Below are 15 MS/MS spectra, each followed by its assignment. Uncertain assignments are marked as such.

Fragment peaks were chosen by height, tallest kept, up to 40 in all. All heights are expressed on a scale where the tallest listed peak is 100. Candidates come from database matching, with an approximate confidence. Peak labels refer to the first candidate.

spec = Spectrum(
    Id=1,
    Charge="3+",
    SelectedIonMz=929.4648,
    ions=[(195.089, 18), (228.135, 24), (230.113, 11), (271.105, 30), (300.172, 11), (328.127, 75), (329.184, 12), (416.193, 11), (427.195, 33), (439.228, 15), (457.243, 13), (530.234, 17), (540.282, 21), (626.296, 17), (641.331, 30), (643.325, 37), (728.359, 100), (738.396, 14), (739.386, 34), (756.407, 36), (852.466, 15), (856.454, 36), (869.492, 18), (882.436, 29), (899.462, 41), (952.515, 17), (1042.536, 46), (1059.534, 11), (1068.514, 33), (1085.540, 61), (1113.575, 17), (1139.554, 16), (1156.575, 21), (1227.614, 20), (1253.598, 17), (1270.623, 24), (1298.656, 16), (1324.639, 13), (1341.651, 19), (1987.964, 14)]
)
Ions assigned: nothing assigned
Likeliest peptide: unassigned
Measured neutral mass: 2785.373 Da

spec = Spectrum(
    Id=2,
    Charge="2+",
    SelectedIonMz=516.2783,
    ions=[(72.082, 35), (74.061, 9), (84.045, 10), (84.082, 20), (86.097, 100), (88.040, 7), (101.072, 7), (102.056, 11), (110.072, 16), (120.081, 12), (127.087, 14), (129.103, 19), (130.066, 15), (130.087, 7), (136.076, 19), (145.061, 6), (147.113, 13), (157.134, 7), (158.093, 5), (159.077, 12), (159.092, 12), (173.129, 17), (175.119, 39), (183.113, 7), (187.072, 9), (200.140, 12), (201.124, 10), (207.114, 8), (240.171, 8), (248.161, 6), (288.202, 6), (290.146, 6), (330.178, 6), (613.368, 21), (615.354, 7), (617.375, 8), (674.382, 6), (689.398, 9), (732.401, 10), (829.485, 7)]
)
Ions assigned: nothing assigned
Likeliest peptide: unassigned
Measured neutral mass: 1030.542 Da

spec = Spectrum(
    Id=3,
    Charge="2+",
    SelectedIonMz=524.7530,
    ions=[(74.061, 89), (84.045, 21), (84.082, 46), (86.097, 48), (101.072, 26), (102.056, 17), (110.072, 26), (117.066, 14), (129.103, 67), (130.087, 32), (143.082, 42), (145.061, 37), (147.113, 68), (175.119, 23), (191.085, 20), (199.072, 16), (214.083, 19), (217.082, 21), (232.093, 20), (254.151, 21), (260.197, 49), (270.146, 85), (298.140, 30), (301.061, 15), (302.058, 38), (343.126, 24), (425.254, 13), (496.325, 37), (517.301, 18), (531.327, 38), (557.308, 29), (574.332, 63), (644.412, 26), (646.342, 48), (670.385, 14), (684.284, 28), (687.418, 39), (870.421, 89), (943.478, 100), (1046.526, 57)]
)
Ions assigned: nothing assigned
Likeliest peptide: unknown
Measured neutral mass: 1047.491 Da

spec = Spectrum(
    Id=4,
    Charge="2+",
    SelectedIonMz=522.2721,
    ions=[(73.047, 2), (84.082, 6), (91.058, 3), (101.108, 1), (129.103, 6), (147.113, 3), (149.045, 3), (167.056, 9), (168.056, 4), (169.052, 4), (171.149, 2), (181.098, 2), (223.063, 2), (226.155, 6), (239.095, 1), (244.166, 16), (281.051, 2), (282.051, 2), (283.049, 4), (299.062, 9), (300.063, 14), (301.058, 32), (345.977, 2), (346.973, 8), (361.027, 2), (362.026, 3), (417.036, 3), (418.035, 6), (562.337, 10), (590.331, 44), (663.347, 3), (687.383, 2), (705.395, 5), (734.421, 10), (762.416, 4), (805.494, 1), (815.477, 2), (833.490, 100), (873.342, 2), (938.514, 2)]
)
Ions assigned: nothing assigned
Likeliest peptide: unidentified
Measured neutral mass: 1042.530 Da

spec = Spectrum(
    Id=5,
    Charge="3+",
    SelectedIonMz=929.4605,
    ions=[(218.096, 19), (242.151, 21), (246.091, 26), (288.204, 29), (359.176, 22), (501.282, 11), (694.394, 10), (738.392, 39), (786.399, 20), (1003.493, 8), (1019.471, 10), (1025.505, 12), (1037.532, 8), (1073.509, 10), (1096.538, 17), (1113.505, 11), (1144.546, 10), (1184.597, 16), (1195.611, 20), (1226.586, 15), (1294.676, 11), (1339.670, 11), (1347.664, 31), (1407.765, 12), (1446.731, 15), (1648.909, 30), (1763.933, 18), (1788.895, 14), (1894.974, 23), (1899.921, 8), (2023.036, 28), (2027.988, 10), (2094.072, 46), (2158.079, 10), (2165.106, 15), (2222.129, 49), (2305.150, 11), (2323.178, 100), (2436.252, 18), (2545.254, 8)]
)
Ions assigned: nothing assigned
Likeliest peptide: no confident match
Measured neutral mass: 2785.360 Da

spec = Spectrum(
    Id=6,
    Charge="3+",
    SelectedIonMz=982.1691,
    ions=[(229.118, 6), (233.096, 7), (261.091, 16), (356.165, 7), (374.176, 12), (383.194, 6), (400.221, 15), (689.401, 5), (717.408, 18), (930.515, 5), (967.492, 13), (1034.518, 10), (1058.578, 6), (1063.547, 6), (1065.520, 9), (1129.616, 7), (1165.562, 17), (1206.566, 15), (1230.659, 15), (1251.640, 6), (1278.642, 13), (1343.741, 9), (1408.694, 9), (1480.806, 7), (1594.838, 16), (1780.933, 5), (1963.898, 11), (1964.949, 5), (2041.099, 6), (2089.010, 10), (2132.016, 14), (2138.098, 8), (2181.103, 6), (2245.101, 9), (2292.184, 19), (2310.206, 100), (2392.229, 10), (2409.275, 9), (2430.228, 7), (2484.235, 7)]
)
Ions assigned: nothing assigned
Likeliest peptide: unknown
Measured neutral mass: 2943.485 Da

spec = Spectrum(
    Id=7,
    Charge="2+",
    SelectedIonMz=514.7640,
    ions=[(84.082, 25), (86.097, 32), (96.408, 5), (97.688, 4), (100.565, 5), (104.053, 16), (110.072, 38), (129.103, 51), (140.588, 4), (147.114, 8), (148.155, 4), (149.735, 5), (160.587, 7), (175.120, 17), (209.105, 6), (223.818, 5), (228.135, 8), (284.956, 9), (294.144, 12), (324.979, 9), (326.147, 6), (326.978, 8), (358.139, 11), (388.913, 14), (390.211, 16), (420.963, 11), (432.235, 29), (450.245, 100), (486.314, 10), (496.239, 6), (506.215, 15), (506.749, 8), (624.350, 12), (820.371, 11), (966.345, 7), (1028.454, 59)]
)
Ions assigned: nothing assigned
Likeliest peptide: none found
Measured neutral mass: 1027.513 Da

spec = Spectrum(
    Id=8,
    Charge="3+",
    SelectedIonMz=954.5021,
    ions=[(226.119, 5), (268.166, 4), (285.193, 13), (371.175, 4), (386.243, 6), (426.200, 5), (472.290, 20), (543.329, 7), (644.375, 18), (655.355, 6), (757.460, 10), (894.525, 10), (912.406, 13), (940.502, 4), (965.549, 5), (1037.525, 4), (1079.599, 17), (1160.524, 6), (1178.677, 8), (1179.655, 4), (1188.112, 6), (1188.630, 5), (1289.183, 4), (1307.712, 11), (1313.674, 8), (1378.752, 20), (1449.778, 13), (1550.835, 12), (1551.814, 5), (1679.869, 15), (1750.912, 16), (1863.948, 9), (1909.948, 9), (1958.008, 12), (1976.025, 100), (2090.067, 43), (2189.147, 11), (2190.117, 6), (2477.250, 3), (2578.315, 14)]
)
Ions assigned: nothing assigned
Likeliest peptide: not identified
Measured neutral mass: 2860.484 Da

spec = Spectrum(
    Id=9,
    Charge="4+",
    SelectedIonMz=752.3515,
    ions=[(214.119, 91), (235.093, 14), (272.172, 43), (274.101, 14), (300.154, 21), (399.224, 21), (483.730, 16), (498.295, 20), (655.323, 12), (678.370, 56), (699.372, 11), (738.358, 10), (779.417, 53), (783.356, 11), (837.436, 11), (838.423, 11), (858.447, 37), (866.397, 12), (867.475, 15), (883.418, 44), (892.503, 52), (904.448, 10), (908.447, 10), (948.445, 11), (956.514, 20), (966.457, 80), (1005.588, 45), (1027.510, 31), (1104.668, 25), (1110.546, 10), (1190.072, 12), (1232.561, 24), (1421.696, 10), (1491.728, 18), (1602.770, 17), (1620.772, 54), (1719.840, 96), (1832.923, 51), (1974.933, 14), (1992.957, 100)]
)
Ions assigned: nothing assigned
Likeliest peptide: unidentified
Measured neutral mass: 3005.377 Da

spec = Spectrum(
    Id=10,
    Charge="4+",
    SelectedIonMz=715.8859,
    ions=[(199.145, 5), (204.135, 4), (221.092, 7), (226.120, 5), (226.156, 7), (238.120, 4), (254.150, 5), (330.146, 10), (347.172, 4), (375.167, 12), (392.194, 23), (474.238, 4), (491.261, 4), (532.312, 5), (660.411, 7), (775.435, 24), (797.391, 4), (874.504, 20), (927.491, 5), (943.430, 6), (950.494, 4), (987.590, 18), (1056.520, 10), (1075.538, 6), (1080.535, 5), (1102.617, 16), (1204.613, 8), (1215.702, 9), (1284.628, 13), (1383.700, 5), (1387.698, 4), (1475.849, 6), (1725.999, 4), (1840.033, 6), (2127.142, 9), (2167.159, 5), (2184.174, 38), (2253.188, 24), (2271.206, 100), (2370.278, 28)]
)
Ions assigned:
- 532.31: y5
- 1102.62: y10
- 1215.70: y11
- 1475.85: y13
Likeliest peptide: WLENGKNFIAPDIFIKLAEENGTIK, tentative
Measured neutral mass: 2859.514 Da

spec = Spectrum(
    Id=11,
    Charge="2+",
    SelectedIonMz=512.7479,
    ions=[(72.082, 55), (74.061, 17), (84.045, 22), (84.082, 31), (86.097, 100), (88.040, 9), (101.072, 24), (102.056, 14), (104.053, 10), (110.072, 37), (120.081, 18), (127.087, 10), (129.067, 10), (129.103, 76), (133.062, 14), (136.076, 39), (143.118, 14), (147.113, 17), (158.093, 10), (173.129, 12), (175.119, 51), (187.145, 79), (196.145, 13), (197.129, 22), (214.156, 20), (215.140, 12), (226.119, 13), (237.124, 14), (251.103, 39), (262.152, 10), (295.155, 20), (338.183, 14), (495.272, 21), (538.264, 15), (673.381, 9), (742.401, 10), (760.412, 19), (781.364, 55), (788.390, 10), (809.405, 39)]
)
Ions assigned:
- 175.12: y1
- 262.15: y2
- 538.26: y4
- 781.36: y6
- 158.09: y1-NH3
- 226.12: b2-H2O
- 88.04: a1
- 84.05: imm E-H2O
- 84.08: imm K-NH3
- 102.06: imm E
- 120.08: imm F
Likeliest peptide: DKGWFESR, leaning
Measured neutral mass: 1023.481 Da

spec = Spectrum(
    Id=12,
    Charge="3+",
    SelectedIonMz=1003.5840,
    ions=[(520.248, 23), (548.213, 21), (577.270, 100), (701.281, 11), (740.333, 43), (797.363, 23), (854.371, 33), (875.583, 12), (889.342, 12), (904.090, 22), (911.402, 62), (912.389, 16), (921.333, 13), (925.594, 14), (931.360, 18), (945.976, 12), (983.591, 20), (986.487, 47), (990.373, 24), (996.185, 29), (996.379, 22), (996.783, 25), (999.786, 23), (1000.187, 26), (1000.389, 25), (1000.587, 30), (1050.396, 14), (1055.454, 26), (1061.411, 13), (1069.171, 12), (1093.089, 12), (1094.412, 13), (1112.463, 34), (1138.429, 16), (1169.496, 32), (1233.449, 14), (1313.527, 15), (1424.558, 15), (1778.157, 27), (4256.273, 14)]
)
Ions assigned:
- 983.59: y17²⁺
Likeliest peptide: LGLYPVVDSVAWIARLLEAGVRTLQLR, doubtful; alternatively LGLYPVVDSVAWIARLLEAGVRTIQLR, doubtful
The sequence fits with Ile and with Leu.
Measured neutral mass: 3007.730 Da

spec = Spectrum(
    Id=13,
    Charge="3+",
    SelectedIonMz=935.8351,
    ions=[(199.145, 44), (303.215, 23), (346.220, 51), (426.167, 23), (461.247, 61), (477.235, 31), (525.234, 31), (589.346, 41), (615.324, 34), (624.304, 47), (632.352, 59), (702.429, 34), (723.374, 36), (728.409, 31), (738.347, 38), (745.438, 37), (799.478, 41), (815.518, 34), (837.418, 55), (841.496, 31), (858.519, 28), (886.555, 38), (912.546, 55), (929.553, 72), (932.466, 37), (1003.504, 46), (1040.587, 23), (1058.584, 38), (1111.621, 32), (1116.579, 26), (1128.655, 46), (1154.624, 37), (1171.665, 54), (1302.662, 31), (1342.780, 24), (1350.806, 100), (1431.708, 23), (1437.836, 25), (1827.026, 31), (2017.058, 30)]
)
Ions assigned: nothing assigned
Likeliest peptide: no confident match
Measured neutral mass: 2804.483 Da

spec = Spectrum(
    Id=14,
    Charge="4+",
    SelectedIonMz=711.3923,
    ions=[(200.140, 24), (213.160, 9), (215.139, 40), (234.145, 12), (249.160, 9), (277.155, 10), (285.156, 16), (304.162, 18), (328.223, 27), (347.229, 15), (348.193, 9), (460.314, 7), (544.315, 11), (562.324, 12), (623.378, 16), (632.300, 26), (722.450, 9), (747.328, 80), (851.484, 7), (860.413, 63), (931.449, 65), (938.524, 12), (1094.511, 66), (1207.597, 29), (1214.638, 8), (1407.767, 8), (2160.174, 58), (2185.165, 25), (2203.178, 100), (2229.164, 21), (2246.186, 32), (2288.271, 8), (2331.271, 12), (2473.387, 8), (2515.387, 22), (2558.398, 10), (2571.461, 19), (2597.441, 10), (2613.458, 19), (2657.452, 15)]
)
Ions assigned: nothing assigned
Likeliest peptide: unassigned
Measured neutral mass: 2841.540 Da

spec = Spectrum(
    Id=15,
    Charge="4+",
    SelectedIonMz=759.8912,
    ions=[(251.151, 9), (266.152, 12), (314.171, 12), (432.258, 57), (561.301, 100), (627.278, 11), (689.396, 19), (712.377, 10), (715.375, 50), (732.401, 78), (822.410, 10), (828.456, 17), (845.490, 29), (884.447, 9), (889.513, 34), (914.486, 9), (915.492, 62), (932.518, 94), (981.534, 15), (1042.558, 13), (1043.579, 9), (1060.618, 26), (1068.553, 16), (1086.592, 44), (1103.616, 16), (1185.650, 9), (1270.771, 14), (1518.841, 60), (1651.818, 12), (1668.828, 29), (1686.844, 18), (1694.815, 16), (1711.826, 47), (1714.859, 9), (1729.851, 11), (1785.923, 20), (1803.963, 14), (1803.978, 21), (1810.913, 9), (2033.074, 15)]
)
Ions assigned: nothing assigned
Likeliest peptide: no peptide assigned
Measured neutral mass: 3035.536 Da

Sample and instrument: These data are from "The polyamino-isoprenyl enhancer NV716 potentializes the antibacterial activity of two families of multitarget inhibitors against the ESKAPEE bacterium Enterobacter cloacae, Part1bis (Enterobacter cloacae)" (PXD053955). Species of origin: Enterobacter cloacae. enzyme=trypsin. The measurements were made on Q Exactive Plus. The software merged each recognised isotope cluster into one peak at charge 1.